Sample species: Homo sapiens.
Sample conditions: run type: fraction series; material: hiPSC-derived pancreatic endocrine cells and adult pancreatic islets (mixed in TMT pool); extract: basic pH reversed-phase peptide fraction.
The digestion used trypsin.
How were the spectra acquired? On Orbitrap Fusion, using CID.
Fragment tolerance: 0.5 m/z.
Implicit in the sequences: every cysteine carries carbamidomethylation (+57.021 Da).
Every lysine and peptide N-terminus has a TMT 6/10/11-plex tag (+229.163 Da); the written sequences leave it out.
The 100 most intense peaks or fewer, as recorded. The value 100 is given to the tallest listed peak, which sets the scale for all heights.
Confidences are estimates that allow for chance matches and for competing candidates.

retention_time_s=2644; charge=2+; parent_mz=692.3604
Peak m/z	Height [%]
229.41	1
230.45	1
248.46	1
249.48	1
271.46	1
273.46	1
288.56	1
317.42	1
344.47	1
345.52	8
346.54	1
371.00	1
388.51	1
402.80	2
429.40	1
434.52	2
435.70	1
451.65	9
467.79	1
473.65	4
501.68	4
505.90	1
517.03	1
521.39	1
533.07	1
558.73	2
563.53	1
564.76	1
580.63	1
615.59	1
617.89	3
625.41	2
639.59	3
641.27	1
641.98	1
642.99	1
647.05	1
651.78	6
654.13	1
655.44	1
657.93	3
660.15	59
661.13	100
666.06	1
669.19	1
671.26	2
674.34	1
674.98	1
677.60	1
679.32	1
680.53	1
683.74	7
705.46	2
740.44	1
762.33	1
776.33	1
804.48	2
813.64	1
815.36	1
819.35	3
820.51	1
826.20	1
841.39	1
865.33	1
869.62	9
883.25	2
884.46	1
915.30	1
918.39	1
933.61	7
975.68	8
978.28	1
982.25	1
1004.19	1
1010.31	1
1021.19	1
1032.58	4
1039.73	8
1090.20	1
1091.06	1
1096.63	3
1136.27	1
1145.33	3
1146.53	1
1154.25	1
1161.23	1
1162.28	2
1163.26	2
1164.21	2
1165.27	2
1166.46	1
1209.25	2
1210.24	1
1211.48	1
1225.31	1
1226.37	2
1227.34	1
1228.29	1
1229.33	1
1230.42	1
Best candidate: DGVGM[Oxidation]VEYLR
Estimated probability: 99%
Modifications: oxidation on M5; Error: -0.3 ppm; Matched intensity: 16%; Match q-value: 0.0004
Identified fragments:
345.52: b1
451.65: y3
473.65: a3
501.68: b3
683.74: precursor-18^2+
705.46: b5
933.61: b7
1039.73: y9
1096.63: b8